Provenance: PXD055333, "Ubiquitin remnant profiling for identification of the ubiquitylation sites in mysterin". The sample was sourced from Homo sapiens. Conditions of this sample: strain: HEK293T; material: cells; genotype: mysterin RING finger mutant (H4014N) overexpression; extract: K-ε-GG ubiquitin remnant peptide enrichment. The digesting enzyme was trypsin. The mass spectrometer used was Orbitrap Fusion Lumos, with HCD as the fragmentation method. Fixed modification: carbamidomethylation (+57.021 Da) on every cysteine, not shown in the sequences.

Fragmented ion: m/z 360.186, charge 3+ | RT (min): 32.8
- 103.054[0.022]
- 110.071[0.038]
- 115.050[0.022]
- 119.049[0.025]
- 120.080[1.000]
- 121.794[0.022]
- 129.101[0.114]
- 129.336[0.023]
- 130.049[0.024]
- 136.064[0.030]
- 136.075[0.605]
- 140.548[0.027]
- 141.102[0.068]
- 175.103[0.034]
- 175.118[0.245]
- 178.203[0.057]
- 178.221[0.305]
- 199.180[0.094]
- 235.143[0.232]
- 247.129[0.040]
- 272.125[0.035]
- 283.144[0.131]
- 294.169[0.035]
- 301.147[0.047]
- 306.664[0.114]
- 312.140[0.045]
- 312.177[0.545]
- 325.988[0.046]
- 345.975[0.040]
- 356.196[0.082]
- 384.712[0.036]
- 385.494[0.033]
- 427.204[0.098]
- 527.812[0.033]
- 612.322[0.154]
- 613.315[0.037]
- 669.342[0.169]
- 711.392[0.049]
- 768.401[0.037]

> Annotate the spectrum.
175.118 y1 +R, 312.177 y2 +H, 427.204 y3 +D, 669.342 y4 +K(+114.04), 768.401 y5 +V, 384.712 y5^2, 294.169 y2-18, 283.144 a2, 110.071 imm(H), 120.080 imm(F), 136.075 imm(Y)

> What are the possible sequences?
{"FYVK(+114.04)DHR": "confident, 99%"}

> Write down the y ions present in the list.
y1, y2, y3, y4 and y5.

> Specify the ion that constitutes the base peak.
The identity of the m/z 120.080 peak is imm(F): the immonium ion of phenylalanine.

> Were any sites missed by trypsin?
Missed sites: 0.

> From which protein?
CDGSH iron-sulfur domain-containing protein 1 (CISD1, Q9NZ45), residues 34 to 40.